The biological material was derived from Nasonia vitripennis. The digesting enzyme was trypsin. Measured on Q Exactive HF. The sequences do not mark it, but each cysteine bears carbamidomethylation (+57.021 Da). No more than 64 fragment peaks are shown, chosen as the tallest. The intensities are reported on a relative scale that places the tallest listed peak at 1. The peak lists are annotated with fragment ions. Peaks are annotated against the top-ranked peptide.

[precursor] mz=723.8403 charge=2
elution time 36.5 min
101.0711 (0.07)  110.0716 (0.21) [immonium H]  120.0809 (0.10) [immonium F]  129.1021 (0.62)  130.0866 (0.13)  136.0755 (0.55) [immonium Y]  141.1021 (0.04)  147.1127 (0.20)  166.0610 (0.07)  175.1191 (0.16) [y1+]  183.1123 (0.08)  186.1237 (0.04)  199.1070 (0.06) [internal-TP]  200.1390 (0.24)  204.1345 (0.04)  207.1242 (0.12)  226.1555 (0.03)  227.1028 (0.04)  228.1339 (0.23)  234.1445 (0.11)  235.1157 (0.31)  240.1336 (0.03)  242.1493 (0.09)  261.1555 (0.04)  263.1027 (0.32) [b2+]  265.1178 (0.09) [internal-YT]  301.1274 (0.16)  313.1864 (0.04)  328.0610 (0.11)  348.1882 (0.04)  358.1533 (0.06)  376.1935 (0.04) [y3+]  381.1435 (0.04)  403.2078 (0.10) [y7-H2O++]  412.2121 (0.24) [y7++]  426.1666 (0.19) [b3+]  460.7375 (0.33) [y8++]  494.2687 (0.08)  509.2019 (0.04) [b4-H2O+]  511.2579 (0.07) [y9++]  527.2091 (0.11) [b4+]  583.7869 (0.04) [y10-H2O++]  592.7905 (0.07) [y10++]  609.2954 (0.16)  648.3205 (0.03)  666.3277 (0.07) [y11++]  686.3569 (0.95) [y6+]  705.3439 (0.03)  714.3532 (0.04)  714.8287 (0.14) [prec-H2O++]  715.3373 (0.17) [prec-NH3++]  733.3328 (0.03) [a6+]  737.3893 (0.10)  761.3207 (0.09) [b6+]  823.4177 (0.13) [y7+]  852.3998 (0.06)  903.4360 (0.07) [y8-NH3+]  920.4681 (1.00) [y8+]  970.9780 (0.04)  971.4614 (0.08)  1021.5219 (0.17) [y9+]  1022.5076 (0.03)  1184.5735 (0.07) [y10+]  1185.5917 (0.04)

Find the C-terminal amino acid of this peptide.
Arginine, written R.

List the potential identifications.
DFYTPHPNVSNR [99%]

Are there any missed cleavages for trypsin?
Zero.

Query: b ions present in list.
b2, b3, b4 and b6.